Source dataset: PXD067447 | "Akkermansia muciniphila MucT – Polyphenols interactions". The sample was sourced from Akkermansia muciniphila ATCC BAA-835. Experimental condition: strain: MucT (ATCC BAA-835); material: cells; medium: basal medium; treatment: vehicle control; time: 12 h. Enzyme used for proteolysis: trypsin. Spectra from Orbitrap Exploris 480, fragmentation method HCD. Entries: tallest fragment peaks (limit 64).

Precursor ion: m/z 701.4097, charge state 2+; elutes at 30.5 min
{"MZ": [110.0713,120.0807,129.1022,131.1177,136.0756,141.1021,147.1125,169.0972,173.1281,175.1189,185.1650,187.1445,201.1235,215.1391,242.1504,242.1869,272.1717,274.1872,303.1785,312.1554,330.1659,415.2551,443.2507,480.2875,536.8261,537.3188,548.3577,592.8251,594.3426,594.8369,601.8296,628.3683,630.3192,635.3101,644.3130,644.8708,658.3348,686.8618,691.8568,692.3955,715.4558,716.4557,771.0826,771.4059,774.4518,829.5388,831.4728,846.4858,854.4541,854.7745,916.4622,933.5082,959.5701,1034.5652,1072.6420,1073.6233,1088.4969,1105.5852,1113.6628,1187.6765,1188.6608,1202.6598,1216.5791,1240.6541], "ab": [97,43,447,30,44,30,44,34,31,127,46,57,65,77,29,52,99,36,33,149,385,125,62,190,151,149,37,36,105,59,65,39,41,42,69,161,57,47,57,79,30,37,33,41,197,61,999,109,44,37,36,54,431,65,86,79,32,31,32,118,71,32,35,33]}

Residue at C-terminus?
Arginine, R.

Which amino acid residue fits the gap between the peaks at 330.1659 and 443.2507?
Peak-to-peak difference 113.0848; matches leucine or isoleucine (L/I), residue mass 113.0841.

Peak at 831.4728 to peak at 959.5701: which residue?
Gap of 128.0973 observed, consistent with residue mass 128.0950 for lysine (K).

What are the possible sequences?
ITDIKGPEFLLR
P(correct): 99%

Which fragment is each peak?
y1 175.1189; y4 548.3577; y6 774.4518; y7 831.4728; y8 959.5701; y8(2+) 480.2875; y9 1072.6420; y9(2+) 536.8261; y10 1187.6765; y10(2+) 594.3426; y11(2+) 644.8708; b2 215.1391; b3 330.1659; b4 443.2507; b6 628.3683; b8 854.4541; b3-H2O 312.1554; a2 187.1445; a4 415.2551; internal IK 242.1869; F immonium 120.0807

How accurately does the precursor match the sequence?
Referenced to the computed m/z of 701.4087, the error is +1.5 ppm.